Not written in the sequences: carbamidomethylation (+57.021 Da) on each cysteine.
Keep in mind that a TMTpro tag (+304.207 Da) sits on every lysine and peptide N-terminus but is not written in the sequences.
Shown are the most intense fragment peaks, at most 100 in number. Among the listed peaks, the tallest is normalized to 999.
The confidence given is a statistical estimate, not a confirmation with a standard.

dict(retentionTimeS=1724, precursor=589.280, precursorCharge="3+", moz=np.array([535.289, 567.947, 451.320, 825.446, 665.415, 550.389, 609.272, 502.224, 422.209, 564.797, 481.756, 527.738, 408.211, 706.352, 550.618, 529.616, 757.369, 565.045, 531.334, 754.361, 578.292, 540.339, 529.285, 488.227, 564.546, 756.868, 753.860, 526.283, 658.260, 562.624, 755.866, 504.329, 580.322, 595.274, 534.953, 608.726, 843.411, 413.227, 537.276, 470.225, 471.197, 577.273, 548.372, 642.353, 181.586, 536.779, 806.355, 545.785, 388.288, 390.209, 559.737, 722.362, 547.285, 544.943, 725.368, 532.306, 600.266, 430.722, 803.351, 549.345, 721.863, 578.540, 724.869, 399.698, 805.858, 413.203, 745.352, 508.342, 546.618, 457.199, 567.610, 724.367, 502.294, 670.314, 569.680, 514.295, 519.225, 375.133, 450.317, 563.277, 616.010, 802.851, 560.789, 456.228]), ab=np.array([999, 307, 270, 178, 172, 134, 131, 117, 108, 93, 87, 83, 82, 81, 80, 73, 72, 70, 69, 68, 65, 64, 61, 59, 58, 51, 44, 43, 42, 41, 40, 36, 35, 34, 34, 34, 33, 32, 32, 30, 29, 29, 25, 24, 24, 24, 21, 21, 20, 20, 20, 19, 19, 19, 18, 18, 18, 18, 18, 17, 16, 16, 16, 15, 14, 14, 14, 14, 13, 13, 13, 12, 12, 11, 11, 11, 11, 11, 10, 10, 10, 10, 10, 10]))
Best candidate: M[Oxidation]GS[Phospho]QHCDVK
Estimated probability: 99%
Alternative assignments: none found
Calculated mass: 1764.8185 Da
Explained intensity: 40%
Bond coverage: 6 of 8
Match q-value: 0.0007
Protein match: Uncharacterized protein (PF3D7_0802400, Q8IAM4)
Protein's organism: Plasmodium falciparum
Assigned peaks:
- parent-CH4SO^3, 567.95
- y1, 451.32
- y4, 825.45
- y3, 665.42
- y2, 550.39
- b8-H3PO4^2, 609.27
- b6-H3PO4^2, 502.22
- b5-H3PO4^2, 422.21
- y5^2, 481.76
- b4-H3PO4, 706.35
- b3-H3PO4, 578.29
- b8^2, 658.26
- b7^2, 608.73
- b5-H3PO4, 843.41
- y4^2, 413.23
- y6-NH3^2, 537.28
- b5^2, 471.20
- y6-H2O^2, 536.78
- y6^2, 545.79
- b7-H3PO4^2, 559.74
- int. CDV, 375.13

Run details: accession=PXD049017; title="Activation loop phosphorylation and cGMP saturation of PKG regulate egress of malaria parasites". Sample species: Plasmodium falciparum 3D7. Sample conditions: strain: 3D7; material: schizonts; treatment: compound 2 for 2 h then washout for 15 min; extract: phosphopeptides (SMOAC TiO2 and Fe-NTA), high pH reversed-phase fraction; tmt mix: PKG-GFP control, pkg T695A and pkg T695E lines (rapamycin treated), 3 biological x 2 technical replicates; fraction: 4. The peptides come from proteins digested with trypsin. Which instrument and fragmentation? Orbitrap Eclipse and CID.